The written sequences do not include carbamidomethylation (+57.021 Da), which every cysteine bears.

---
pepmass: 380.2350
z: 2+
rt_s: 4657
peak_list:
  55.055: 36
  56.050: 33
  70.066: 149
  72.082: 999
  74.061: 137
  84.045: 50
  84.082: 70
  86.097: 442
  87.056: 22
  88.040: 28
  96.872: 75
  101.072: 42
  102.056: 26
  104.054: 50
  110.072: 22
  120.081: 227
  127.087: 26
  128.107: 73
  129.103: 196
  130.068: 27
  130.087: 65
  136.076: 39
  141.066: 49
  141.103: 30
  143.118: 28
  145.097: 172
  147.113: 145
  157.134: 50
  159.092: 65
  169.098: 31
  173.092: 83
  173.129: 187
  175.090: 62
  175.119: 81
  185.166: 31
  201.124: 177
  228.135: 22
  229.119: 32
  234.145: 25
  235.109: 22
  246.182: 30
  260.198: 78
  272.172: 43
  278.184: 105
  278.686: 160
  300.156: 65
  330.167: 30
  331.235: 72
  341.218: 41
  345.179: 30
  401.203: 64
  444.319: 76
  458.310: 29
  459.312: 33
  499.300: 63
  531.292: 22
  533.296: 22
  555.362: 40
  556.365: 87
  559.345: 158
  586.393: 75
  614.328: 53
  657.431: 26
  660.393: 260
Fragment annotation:
147.113: y1
260.198: y2
331.235: y3
444.319: y4
559.345: y5
660.393: y6
201.124: b2
129.103: y1-18
130.087: y1-17
173.129: a2
229.119: int. DI
300.156: int. DIA
330.167: int. TDI
401.203: int. TDIA
72.082: immonium V
74.061: immonium T
84.082: immonium K-17
86.097: immonium L/I
88.040: immonium D
Peptide: VTDIALK [0.99]
Precursor mass error: +2.2 ppm | Share of listed intensity explained: 57% | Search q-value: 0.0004 | Observed mass: 758.455 Da | Order not fixed by the main ion series: none

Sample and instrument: Sample details: organism: Synechococcus; treatment: cyanophage infection. Proteins were proteolysed with trypsin. Instrument = Q Exactive; fragmentation = HCD.